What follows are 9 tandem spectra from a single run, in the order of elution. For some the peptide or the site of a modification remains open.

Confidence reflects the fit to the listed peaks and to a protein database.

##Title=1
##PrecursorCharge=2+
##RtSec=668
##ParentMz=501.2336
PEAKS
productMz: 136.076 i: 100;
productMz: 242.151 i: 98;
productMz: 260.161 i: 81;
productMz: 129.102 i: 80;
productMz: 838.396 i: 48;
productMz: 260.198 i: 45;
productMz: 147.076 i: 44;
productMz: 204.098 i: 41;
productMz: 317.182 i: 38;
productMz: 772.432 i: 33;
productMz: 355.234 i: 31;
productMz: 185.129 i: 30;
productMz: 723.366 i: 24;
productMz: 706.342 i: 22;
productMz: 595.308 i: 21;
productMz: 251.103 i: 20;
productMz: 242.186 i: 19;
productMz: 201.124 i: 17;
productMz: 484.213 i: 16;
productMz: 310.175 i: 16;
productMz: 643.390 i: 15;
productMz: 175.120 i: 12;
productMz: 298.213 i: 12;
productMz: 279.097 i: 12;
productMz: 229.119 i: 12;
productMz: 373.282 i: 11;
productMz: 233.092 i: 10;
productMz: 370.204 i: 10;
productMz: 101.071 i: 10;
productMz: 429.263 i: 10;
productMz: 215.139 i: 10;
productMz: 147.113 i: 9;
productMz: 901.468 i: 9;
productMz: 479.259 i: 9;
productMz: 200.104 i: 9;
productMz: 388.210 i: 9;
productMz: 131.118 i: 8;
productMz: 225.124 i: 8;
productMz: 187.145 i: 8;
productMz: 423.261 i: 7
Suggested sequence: YDQGDIYK
Assignment confidence: 99%
Fragment ions: y1 +K at 147.113, y2 +Y at 310.175, y3 +I at 423.261, y5 +GD at 595.308, y6 +Q at 723.366, y7 +D at 838.396, b2 +YD at 279.097, y1-H2O at 129.102, y6-NH3 at 706.342, a2 at 251.103, imm. Q at 101.071, imm. Y at 136.076

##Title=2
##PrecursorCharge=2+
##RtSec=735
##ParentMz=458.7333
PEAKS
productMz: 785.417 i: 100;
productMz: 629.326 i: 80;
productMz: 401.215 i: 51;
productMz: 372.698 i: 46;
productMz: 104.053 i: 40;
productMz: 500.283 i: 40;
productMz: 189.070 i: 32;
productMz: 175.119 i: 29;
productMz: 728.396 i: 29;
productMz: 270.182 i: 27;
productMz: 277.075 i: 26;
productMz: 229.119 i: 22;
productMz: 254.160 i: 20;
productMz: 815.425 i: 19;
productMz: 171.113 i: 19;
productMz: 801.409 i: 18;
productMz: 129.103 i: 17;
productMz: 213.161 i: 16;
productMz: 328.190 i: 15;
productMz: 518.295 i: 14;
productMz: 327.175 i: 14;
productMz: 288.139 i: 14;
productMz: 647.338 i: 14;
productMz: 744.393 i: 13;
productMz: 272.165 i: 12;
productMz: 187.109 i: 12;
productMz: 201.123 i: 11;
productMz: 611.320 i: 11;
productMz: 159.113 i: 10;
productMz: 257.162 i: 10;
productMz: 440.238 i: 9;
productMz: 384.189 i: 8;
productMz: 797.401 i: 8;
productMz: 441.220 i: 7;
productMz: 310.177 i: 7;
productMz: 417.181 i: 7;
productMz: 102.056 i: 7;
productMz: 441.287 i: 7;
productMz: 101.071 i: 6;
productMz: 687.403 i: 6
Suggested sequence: MGVEVPER
Assignment confidence: 99%
Fragment ions: y1 +R at 175.119, y3 +PE at 401.215, y4 +V at 500.283, y5 +E at 629.326, y6 +V at 728.396, y7 +G at 785.417, b2 +MG at 189.070, b3 +V at 288.139, b4 +E at 417.181, y3-NH3 at 384.189, y5-H2O at 611.320, int(VE-CO) at 201.123, int(VE) at 229.119, int(VEV-H2O) at 310.177, int(VEV) at 328.190, imm. E at 102.056, imm. M at 104.053

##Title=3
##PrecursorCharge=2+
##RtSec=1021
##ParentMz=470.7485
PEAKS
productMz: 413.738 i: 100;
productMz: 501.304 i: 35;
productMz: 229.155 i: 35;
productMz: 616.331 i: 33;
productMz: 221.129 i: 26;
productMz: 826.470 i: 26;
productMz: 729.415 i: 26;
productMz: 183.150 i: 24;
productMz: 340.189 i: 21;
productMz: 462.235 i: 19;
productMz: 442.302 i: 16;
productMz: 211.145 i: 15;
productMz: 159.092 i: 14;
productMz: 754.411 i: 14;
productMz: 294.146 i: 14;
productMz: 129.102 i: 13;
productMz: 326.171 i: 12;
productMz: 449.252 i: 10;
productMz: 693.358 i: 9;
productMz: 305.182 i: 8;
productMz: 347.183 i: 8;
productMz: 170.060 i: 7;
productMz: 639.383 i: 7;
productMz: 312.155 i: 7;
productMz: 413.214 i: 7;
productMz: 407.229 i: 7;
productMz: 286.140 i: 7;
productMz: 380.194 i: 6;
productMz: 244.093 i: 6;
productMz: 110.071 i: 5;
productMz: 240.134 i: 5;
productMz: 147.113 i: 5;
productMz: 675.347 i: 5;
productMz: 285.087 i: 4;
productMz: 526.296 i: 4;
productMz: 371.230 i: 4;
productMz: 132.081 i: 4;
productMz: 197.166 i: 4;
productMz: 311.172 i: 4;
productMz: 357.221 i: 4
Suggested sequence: WDLIHEK
Assignment confidence: 90%
Fragment ions: y1 +K at 147.113, y3 +HE at 413.214, y4 +I at 526.296, y5 +L at 639.383, y6 +D at 754.411, y1-H2O at 129.102, p-NH3++ at 462.235, imm. H at 110.071, imm. W at 159.092

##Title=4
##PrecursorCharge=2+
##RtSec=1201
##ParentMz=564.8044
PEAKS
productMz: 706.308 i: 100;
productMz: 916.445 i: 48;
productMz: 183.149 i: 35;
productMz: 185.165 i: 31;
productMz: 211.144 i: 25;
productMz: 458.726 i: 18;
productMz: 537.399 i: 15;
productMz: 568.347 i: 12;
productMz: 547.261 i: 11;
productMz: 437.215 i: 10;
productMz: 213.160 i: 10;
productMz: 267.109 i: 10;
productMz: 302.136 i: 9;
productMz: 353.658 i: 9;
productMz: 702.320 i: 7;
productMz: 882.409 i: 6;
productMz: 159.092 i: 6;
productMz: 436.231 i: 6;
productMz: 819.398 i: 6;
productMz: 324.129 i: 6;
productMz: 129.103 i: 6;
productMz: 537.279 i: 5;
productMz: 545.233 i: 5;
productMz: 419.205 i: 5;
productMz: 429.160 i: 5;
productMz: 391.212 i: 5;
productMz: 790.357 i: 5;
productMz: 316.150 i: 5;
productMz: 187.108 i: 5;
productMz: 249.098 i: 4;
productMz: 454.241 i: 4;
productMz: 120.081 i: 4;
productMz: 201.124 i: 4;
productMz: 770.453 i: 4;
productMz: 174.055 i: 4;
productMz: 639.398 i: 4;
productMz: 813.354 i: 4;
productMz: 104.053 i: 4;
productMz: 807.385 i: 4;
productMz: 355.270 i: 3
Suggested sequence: VIPLPSDEMK
Assignment confidence: 60%
Fragment ions: y6 at 706.308, y6++ at 353.658, y7 +L at 819.398, y8 +P at 916.445, y8++ at 458.726, b2 +VI at 213.160, y1-H2O at 129.103, a2 at 185.165, int(IP-CO) at 183.149, int(IP) at 211.144, int(PSDE) at 429.160, imm. M at 104.053

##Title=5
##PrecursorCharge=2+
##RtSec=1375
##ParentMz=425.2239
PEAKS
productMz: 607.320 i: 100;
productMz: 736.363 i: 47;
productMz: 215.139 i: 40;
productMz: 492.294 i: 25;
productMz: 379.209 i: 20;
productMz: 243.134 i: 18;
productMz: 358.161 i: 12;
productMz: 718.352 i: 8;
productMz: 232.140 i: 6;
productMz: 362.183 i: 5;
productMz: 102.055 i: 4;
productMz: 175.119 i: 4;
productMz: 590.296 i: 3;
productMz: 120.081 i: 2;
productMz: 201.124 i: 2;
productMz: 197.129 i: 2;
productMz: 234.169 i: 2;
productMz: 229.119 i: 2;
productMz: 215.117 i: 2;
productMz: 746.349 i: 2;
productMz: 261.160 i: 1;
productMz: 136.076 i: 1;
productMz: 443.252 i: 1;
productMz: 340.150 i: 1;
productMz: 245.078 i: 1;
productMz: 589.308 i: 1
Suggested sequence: LEDIFGR
Assignment confidence: 90%
Fragment ions: y1 +R at 175.119, y2 +G at 232.140, y3 +F at 379.209, y4 +I at 492.294, y5 +D at 607.320, y6 +E at 736.363, b2 +LE at 243.134, b3 +D at 358.161, y2-NH3 at 215.117, y3-NH3 at 362.183, y5-H2O at 589.308, y5-NH3 at 590.296, y6-H2O at 718.352, b3-H2O at 340.150, a2 at 215.139, int(DI-CO) at 201.124, int(DI) at 229.119, int(ED) at 245.078, int(IF) at 261.160, imm. E at 102.055, imm. F at 120.081

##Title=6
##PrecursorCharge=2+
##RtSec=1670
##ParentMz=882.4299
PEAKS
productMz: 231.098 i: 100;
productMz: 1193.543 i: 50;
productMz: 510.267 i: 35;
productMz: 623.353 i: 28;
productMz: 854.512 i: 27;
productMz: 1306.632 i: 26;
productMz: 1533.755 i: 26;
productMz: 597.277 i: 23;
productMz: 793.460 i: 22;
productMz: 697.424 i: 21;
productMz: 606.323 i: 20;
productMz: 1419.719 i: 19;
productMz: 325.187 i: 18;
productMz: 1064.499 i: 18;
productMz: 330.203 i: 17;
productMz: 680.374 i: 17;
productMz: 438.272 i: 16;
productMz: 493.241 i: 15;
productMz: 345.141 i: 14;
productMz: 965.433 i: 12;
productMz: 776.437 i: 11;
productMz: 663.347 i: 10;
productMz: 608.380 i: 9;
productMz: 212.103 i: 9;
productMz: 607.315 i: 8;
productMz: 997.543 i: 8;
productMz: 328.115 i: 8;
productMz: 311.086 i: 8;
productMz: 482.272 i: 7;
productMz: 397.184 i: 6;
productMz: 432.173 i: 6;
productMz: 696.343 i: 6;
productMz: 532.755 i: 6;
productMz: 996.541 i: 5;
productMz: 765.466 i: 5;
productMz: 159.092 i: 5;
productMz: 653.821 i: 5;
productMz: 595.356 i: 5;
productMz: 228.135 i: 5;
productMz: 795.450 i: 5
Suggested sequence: AGDIIHDQDVEILNPD
Assignment confidence: 90%
Fragment ions: y2 +PD at 231.098, y3 +N at 345.141, b6 at 607.315, b9 +DQD at 965.433, b10 +V at 1064.499, b10++ at 532.755, b11 +E at 1193.543, b11++ at 597.277, b12 +I at 1306.632, b12++ at 653.821, b13 +L at 1419.719, b14 +N at 1533.755, y3-NH3 at 328.115, int(NP) at 212.103, int(LN) at 228.135, int(LNP) at 325.187, int(ILNP) at 438.272

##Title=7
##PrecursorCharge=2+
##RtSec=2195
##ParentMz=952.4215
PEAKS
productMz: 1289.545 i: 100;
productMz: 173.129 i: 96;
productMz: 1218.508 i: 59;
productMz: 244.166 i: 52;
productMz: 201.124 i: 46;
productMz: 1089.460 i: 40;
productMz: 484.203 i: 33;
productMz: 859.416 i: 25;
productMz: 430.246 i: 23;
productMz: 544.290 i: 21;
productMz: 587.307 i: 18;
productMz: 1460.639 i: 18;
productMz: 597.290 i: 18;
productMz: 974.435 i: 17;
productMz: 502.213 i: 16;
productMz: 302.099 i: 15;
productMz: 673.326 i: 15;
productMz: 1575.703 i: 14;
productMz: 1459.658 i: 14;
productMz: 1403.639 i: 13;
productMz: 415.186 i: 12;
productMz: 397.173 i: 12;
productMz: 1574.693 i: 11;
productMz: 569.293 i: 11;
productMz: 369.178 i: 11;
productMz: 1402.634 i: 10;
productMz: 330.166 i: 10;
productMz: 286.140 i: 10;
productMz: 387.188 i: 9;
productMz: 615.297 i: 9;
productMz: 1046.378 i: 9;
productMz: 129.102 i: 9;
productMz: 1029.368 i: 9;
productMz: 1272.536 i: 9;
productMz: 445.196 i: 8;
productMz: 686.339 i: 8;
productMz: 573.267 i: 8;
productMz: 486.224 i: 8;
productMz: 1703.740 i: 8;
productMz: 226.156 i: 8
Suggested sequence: SIEDGLAEDDWENWPK
Assignment confidence: 99%
Fragment ions: y2 +PK at 244.166, y3 +W at 430.246, y4 +N at 544.290, y5 +E at 673.326, y6 +W at 859.416, y7 +D at 974.435, y8 +D at 1089.460, y9 +E at 1218.508, y10 +A at 1289.545, y11 +L at 1402.634, y12 +G at 1459.658, y13 +D at 1574.693, y14 +E at 1703.740, b2 +SI at 201.124, b3 +E at 330.166, b4 +D at 445.196, b5 +G at 502.213, b6 +L at 615.297, b7 +A at 686.339, y1-H2O at 129.102, y2-H2O at 226.156, y10-NH3 at 1272.536, b5-H2O at 484.203, b6-H2O at 597.290, a2 at 173.129, a6 at 587.307, int(DGL) at 286.140, int(EDG) at 302.099, int(IEDG) at 415.186, y11 iso1 at 1403.639, y13 iso1 at 1575.703

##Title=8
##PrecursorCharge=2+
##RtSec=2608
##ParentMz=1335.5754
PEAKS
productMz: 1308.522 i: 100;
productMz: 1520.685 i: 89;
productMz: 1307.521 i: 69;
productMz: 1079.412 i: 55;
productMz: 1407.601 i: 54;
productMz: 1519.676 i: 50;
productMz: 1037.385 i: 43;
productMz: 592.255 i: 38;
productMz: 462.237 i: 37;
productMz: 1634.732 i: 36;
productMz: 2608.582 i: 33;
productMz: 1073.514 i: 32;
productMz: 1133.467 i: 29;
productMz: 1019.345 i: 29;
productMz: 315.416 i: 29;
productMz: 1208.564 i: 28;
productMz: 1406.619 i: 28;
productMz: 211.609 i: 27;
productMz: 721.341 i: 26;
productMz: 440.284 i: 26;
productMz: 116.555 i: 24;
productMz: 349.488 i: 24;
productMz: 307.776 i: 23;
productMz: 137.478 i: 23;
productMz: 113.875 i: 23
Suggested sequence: FETDEDGNEILVDIEDDEEWEK picked at isotope +1
Assignment confidence: 90%
Fragment ions: y3 +WEK at 462.237, y8 at 1079.412, y10 +DI at 1307.521, y11 +V at 1406.619, y12 +L at 1519.676, b9 at 1037.385, b9-H2O at 1019.345, y10 iso1 at 1308.522, y12 iso1 at 1520.685

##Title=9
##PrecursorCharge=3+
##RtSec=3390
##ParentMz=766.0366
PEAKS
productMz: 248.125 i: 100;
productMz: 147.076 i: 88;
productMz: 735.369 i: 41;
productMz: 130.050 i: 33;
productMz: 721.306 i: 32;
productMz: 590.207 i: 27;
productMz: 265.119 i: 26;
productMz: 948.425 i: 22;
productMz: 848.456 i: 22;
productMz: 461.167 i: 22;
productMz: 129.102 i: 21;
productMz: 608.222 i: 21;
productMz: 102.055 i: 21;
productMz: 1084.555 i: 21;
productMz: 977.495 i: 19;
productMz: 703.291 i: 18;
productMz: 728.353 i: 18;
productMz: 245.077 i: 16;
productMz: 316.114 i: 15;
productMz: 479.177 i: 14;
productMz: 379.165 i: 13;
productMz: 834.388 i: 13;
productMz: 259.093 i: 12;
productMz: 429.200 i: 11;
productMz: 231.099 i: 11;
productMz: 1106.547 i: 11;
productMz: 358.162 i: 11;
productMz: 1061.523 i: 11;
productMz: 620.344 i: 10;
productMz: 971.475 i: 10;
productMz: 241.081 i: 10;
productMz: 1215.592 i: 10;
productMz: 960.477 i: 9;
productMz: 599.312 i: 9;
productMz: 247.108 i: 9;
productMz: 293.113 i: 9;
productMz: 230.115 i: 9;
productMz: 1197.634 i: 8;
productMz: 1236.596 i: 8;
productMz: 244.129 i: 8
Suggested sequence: EYADEILGGLEEELDKIMTQ
Assignment confidence: 99%
Fragment ions: y1 +Q at 147.076, y2 +T at 248.125, y3 +M at 379.165, y5 +KI at 620.344, y6 +D at 735.369, y7 +L at 848.456, y8 +E at 977.495, y9 +E at 1106.547, b2 +EY at 293.113, b4 +AD at 479.177, b5 +E at 608.222, b6 +I at 721.306, b7 +L at 834.388, b9 +GG at 948.425, b10 +L at 1061.523, y1-NH3 at 130.050, y2-H2O at 230.115, y2-NH3 at 231.099, y8-NH3 at 960.477, b4-H2O at 461.167, b5-H2O at 590.207, b6-H2O at 703.291, a1 at 102.055, a2 at 265.119, int(EE-H2O) at 241.081, int(DK) at 244.129, int(DE) at 245.077, int(EE) at 259.093, int(ADE) at 316.114, int(DEI) at 358.162, int(ADEI) at 429.200

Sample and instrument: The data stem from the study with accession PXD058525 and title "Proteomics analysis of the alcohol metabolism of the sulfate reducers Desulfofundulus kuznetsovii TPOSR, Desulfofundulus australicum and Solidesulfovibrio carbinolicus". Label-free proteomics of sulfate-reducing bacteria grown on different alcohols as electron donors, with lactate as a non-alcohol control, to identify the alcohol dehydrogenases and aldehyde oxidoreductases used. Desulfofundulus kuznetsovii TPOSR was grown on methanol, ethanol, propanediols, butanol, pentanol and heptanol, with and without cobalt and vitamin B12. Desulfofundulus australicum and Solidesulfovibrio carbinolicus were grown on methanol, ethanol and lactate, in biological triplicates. The sample: organism: Desulfofundulus kuznetsovii; strain: TPOSR; material: cells; genotype: wild type; treatment: electron donor: lactate (control); dose: 20 mM; time: mid-exponential phase; setting: 55 °C. enzyme=trypsin. Which instrument and fragmentation? Orbitrap Exploris 480 and HCD.